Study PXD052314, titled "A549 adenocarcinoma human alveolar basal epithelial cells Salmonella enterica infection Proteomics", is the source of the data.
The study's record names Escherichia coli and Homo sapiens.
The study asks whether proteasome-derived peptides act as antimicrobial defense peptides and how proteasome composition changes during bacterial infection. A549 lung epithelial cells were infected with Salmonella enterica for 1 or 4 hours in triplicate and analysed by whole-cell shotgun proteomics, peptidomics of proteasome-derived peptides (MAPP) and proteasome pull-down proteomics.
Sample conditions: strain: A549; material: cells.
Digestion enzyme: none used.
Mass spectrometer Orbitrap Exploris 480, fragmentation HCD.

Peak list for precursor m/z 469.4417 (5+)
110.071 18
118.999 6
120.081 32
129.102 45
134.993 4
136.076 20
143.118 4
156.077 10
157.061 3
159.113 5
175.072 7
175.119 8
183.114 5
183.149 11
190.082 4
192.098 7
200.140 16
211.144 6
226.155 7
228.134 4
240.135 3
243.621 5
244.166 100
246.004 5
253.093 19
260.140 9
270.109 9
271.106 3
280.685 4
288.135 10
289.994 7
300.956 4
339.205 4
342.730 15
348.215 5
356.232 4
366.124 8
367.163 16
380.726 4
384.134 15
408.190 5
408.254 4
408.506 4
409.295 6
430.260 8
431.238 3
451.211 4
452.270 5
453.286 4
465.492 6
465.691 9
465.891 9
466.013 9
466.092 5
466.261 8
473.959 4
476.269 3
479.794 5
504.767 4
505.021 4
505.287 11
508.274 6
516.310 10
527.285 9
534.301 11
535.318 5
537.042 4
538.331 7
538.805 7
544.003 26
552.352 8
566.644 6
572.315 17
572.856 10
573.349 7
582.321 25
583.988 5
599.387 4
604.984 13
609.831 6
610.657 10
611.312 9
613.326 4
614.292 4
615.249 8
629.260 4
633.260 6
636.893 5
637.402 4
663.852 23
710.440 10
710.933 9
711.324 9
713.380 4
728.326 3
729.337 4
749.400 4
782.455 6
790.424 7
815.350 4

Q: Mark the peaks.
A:
175.119  y1
280.685  y4 2+
380.726  y6 2+
430.260  y7 2+
479.794  y8 2+
505.287  y13 3+
534.301  y14 3+
572.315  y15 3+
610.657  y16 3+
270.109  b3
367.163  b4
629.260  b6
120.081  immonium F

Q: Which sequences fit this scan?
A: PGDPFDNSSRPSQVVAETRKR
ID confidence: secure, 99%